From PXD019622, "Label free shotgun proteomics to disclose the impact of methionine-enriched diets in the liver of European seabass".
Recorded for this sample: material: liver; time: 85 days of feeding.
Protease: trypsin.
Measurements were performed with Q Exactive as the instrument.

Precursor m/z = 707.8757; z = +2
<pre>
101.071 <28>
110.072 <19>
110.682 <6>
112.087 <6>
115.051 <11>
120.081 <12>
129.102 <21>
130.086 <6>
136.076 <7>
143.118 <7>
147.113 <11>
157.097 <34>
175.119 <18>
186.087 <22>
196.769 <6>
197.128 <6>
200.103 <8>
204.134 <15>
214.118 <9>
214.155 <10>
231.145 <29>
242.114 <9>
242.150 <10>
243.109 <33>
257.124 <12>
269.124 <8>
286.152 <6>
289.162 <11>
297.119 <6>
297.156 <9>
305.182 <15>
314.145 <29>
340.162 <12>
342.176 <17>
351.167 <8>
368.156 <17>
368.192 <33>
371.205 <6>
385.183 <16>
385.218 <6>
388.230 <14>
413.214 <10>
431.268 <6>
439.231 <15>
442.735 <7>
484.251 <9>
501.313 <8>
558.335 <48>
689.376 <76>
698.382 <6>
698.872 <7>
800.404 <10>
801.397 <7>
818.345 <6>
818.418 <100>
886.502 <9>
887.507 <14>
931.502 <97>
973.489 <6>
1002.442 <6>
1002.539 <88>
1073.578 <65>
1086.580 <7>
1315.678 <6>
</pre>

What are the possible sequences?
VGGQAALEMGLVNR (prob. 99%)

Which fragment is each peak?
175.12 (y1 +R) | 289.16 (y2 +N) | 388.23 (y3 +V) | 501.31 (y4 +L) | 558.34 (y5 +G) | 689.38 (y6 +M) | 818.42 (y7 +E) | 931.50 (y8 +L) | 1002.54 (y9 +A) | 1073.58 (y10 +A) | 1315.68 (y13 +GGQ) | 157.10 (b2 +VG) | 214.12 (b3 +G) | 342.18 (b4 +Q) | 413.21 (b5 +A) | 484.25 (b6 +A) | 371.21 (y3-NH3) | 800.40 (y7-H2O) | 801.40 (y7-NH3) | 129.10 (a2) | 385.22 (a5) | 698.87 (prec-H2O(2+)) | 115.05 (internal-GG) | 186.09 (internal-GQ) | 200.10 (internal-QA) | 243.11 (internal-GGQ) | 257.12 (internal-GQA) | 314.15 (internal-GGQA) | 101.07 (imm Q) | 112.09 (imm R-NH3)

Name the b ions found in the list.
b2, b3, b4, b5 and b6.